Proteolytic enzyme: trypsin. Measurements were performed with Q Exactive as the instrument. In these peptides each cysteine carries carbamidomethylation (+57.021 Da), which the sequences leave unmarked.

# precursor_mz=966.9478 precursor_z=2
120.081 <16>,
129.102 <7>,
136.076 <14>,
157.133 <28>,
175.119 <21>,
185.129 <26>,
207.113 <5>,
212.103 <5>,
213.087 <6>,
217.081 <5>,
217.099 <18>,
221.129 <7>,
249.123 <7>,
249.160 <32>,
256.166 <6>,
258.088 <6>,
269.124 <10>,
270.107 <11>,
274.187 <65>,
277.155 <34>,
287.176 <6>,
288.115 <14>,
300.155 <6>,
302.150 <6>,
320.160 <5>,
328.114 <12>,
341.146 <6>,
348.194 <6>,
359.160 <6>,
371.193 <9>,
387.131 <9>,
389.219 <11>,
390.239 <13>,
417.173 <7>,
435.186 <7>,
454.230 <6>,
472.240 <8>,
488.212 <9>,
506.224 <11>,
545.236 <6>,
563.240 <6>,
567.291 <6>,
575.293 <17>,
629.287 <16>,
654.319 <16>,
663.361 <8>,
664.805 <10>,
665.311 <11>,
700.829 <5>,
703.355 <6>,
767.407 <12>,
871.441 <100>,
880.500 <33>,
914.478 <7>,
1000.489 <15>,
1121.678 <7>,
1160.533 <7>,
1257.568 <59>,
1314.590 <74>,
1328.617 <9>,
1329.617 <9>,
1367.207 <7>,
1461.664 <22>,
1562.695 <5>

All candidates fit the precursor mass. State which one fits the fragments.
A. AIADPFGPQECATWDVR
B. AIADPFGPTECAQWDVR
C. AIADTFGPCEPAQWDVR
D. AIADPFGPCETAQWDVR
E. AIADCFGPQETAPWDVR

AIADTFGPCEPAQWDVR, candidate C. The number of matched b and y ions is 9 for A, 9 for B, 15 for C, 9 for D and 8 for E.

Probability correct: 0.99
Peak labels: y1+ = 175.119 | y2+ = 274.187 | y4+ = 575.293 | y5+ = 703.355 | y7+ = 871.441 | y8+ = 1000.489 | y10+ = 1257.568 | y10++ = 629.287 | y11+ = 1314.590 | y12+ = 1461.664 | y13+ = 1562.695 | b2+ = 185.129 | b3+ = 256.166 | b4+ = 371.193 | b5+ = 472.240 | b5-H2O+ = 454.230 | a2+ = 157.133 | int DT = 217.081 | int TF-CO = 221.129 | int TF = 249.123 | int PC = 258.088 | int ADT-H2O = 270.107 | int ADT = 288.115 | int IAD = 300.155 | int FGP = 302.150 | int PCE = 387.131 | int ADTF = 435.186 | F immonium = 120.081